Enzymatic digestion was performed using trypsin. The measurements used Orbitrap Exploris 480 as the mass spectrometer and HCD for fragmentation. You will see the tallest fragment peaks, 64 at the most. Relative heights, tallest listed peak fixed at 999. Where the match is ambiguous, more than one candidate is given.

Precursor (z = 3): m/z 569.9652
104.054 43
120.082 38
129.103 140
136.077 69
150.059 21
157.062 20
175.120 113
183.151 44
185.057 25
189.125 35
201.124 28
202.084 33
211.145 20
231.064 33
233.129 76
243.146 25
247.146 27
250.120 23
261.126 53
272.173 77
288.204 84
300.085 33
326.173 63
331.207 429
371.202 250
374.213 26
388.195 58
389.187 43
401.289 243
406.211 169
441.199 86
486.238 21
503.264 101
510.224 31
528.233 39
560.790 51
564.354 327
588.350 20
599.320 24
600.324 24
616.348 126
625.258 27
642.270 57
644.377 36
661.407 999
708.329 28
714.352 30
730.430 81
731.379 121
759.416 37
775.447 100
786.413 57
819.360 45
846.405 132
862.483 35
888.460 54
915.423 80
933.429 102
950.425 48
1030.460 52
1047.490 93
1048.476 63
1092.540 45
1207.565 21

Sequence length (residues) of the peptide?
14 residues in total.

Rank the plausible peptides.
KNYPLDDSNPYIIR
Confidence: near certain, 99%

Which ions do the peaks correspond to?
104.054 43 ?
120.082 38 ?
129.103 140 ?
136.077 69 imm. Y
150.059 21 ?
157.062 20 ?
175.120 113 y1
183.151 44 int. PL-CO
185.057 25 ?
189.125 35 ?
201.124 28 ?
202.084 33 int. SN
211.145 20 int. PL
231.064 33 int. DD
233.129 76 int. YP-CO
243.146 25 b2
247.146 27 ?
250.120 23 ?
261.126 53 int. YP
272.173 77 ?
288.204 84 y2
300.085 33 ?
326.173 63 int. PLD
331.207 429 y5(2+)
371.202 250 ?
374.213 26 int. YPL
388.195 58 ?
389.187 43 b3-NH3
401.289 243 y3
406.211 169 b3
441.199 86 int. PLDD
486.238 21 b4-NH3
503.264 101 b4
510.224 31 ?
528.233 39 int. PLDDS
560.790 51 ?
564.354 327 y4
588.350 20 a5
599.320 24 b5-NH3
600.324 24 ?
616.348 126 b5
625.258 27 ?
642.270 57 ?
644.377 36 y5-NH3
661.407 999 y5
708.329 28 ?
714.352 30 b6-NH3
730.430 81 ?
731.379 121 b6
759.416 37 ?
775.447 100 y6
786.413 57 ?
819.360 45 ?
846.405 132 b7
862.483 35 y7
888.460 54 ?
915.423 80 b8-H2O
933.429 102 b8
950.425 48 ?
1030.460 52 b9-NH3
1047.490 93 ?
1048.476 63 ?
1092.540 45 y9
1207.565 21 ?